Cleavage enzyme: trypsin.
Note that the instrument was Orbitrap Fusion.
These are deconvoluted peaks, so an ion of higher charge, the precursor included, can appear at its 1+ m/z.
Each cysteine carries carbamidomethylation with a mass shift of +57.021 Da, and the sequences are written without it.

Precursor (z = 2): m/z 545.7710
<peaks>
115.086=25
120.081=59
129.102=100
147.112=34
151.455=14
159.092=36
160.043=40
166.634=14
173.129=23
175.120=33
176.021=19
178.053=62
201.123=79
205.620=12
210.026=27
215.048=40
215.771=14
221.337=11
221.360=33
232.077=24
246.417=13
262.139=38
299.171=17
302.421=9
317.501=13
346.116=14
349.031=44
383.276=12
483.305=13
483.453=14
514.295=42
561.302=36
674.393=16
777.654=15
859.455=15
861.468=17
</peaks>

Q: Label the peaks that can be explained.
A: y1-H2O (129.10), y1 (147.11), Imm-W (159.09), b2 (232.08), y2 (262.14), internal NAI (299.17), b3 (346.12), y4 (561.30), y5 (674.39), y7 (859.46)

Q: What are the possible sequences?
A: ACNAIWIDK
Probability correct: 0.99

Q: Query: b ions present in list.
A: b2 and b3.

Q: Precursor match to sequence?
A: The calculated value is m/z 545.7711, and the resulting error is -0.2 ppm.